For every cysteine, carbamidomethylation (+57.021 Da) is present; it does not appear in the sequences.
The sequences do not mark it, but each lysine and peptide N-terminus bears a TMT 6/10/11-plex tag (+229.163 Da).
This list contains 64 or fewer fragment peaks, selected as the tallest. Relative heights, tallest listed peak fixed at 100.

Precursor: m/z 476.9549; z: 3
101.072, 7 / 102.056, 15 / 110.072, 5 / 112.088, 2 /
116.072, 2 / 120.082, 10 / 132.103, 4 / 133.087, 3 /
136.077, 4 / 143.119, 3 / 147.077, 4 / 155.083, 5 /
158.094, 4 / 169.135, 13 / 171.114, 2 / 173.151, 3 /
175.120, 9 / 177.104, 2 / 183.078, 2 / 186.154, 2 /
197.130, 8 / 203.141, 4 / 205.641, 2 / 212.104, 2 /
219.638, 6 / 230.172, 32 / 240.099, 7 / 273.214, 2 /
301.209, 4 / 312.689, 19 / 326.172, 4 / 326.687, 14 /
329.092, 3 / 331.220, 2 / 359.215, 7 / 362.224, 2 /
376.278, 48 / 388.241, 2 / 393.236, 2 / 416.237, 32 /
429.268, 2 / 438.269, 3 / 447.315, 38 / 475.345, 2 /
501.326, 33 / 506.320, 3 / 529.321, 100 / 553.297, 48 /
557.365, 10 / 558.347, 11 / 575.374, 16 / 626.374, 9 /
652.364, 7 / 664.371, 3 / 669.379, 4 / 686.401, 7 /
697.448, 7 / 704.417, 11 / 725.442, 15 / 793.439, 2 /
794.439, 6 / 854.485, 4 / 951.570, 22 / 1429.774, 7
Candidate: EGIPVEQAK 0.99
Formula: C58[13C]8H111N13[15N]2O19
Theoretical neutral mass: 1427.8390 Da
Share of listed intensity explained: 65%
Backbone bonds with an ion: 8 of 8
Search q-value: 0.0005
Neutral mass: 1427.843 Da
Residues the ladder does not order: none
Peak annotations:
376.278: y1+
447.315: y2+
575.374: y3+
704.417: y4+
359.215: b1+
416.237: b2+
529.321: b3+
626.374: b4+
725.442: b5+
854.485: b6+
557.365: y3-H2O+
558.347: y3-NH3+
686.401: y4-H2O+
331.220: a1+
388.241: a2+
501.326: a3+
697.448: a5+
143.119: GI-CO internal
169.135: PV-CO internal
171.114: GI internal
197.130: PV internal
326.172: PVE internal
101.072: immonium Q
102.056: immonium E
230.172: intact tag

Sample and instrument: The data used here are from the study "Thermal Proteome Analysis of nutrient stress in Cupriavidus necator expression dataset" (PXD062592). The origin of the sample is Cupriavidus necator H16. Sample conditions: strain: H16; material: cells. The digestion used trypsin. What were the spectra measured on? Q Exactive. Fragments with a clear isotope pattern were recalculated as singly charged ions.